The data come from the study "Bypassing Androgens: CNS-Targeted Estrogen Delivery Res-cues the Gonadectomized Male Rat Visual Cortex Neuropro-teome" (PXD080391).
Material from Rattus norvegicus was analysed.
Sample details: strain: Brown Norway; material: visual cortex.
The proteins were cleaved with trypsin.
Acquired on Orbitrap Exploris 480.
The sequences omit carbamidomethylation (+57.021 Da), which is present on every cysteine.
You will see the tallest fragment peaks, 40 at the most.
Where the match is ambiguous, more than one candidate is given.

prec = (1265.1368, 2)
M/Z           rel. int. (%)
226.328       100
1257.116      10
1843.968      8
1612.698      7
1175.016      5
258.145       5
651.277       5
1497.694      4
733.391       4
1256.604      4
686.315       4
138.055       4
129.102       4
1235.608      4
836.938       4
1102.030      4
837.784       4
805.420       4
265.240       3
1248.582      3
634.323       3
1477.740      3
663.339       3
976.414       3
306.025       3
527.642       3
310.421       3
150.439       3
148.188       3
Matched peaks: y1-H2O at 129.102; y2-H2O at 258.145; y5 at 634.323; b6 at 686.315; y6 at 733.391; y10 at 1235.608; y16 at 1843.968
ID: IDNQSQPLGNKVEMEIVNMLEK
Certainty: low
Measured neutral mass: 2528.259 Da